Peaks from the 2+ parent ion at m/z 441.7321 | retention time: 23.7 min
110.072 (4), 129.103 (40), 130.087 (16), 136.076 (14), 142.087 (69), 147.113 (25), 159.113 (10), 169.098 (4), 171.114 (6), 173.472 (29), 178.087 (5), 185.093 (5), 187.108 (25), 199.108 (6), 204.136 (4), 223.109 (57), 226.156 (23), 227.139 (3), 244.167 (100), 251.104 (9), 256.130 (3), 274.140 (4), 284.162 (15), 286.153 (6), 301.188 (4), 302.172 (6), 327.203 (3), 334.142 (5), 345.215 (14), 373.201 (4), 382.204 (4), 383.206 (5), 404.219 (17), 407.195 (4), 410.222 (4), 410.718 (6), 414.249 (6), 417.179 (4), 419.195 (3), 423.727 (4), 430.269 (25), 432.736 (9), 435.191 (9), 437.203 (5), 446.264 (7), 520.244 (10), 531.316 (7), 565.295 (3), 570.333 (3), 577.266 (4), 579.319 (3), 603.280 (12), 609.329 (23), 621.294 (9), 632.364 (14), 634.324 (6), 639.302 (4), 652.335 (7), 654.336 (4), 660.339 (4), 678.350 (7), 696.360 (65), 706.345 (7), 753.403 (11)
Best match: K[Carboxymethyl]SYTTPK
ID confidence: medium
Fragment annotation:
147.113 → y1
244.167 → y2
345.215 → y3
446.264 → y4
609.329 → y5
696.360 → y6
274.140 → b2
437.203 → b3
639.302 → b5
129.103 → y1-H2O
130.087 → y1-NH3
226.156 → y2-H2O
227.139 → y2-NH3
327.203 → y3-H2O
678.350 → y6-H2O
256.130 → b2-H2O
419.195 → b3-H2O
520.244 → b4-H2O
621.294 → b5-H2O
159.113 → a1
136.076 → imm Y

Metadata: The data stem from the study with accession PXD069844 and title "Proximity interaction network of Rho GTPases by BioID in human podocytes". The specimen is from Homo sapiens. Sample details: material: immortalized podocytes, streptavidin pulldown; treatment: BioID bait Rac1; genotype: nucleotide-free mutant. Proteolysis: trypsin. Tandem mass spectra were obtained on Orbitrap Fusion.